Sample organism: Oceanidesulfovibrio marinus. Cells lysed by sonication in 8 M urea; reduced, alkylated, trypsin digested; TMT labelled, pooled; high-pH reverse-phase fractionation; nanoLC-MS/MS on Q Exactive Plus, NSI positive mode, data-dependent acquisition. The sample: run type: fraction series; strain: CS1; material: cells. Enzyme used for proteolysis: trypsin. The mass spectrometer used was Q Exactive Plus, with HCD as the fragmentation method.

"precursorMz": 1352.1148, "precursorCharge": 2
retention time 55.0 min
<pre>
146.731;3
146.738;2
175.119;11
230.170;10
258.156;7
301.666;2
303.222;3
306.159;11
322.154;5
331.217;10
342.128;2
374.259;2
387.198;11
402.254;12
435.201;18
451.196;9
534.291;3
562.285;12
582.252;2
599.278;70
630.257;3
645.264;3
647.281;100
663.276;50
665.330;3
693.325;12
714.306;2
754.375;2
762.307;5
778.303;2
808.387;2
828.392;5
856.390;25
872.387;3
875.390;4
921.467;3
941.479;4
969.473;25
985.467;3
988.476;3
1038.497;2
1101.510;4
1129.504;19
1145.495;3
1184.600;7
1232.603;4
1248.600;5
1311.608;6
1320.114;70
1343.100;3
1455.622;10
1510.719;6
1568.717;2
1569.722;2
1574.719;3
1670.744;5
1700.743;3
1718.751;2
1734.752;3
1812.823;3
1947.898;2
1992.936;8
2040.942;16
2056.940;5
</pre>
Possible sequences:
#1 (tmt)-TAC(cam)MYIC(cam)PNDLM(ox)ILDPDEMR, probability 0.99
Modified residues: a TMT 6/10/11-plex tag on the N-terminus, carbamidomethylation on C3, carbamidomethylation on C7 and oxidation on M12 | Monoisotopic mass: 2702.2085 Da | Backbone bonds with an ion: 16 of 19 | Source protein: Adenylyl-sulfate reductase subunit beta (aprB, A0A6P1ZM66) | Residues: 19-38 | Taxon: Oceanidesulfovibrio marinus
Peak assignments: {"175.119": "y1", "230.170": "tag ion", "303.222": "a1", "306.159": "y2", "331.217": "b1", "342.128": "int(PDE)", "374.259": "a2", "402.254": "b2", "435.201": "y3", "534.291": "a3", "562.285": "b3", "630.257": "y5-NH3", "647.281": "y5", "665.330": "a4", "693.325": "b4", "762.307": "y6", "828.392": "a5", "856.390": "b5", "875.390": "y7", "941.479": "a6", "969.473": "b6", "988.476": "y8", "1101.510": "a7", "1129.504": "b7", "1184.600": "y10-CH4SO", "1248.600": "y10", "1320.114": "prec-CH4SO++", "1343.100": "prec-H2O++", "1455.622": "b10", "1510.719": "y13-CH4SO", "1568.717": "b11", "1569.722": "b11 M+1", "1574.719": "y13", "1670.744": "y14-CH4SO", "1734.752": "y14", "1992.936": "b15-CH4SO", "2056.940": "b15"}